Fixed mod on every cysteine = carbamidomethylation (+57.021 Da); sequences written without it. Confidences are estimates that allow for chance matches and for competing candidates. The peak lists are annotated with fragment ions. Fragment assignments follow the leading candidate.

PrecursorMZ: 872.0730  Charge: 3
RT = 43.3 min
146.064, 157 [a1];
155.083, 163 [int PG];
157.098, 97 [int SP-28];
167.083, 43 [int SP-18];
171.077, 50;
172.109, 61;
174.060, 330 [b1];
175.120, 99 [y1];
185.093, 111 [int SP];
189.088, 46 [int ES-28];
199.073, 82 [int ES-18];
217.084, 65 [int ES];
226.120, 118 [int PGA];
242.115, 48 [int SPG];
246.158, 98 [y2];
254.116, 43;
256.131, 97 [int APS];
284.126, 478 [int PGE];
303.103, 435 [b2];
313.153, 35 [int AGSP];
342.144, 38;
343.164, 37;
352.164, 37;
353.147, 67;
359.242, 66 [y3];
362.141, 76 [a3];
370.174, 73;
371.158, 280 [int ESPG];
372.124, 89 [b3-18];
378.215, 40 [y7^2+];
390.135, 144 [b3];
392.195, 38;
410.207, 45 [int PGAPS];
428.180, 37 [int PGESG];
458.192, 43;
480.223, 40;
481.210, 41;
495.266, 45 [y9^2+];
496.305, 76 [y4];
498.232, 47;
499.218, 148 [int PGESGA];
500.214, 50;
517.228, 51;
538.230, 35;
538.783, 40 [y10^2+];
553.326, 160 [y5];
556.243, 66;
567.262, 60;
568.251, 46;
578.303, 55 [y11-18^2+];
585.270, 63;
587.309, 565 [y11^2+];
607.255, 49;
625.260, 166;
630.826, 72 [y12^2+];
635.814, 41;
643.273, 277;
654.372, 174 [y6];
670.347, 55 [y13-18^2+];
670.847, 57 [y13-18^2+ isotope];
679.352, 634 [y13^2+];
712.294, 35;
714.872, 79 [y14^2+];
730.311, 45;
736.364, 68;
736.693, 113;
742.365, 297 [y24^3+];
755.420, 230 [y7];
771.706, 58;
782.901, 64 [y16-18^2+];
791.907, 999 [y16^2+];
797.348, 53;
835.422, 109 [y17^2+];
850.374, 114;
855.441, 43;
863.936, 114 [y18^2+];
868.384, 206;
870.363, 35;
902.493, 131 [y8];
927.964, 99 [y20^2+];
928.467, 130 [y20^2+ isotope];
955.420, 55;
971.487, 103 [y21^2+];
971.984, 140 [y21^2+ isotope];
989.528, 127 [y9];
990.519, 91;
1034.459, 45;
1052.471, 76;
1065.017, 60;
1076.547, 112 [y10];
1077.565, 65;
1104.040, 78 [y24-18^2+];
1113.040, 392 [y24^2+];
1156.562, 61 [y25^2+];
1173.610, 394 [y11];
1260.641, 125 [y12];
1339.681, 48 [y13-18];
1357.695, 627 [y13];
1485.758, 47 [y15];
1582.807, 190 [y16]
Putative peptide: (ac)-MESPGESGAGSPGAPSPSSFTTGHLAR
Posterior probability: 99%
Modified residues: acetylation on the N-terminus
Share of listed intensity explained: 79%
Protein: Ras and Rab interactor 1 (RIN1, Q13671)
Residues: 1-27
Taxon: Homo sapiens
Observed mass: 2613.197 Da
Order not fixed by the main ion series: P4-E6, G8-A9

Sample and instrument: The analysed material came from Homo sapiens. The protease here was trypsin. Fragmentation method: HCD.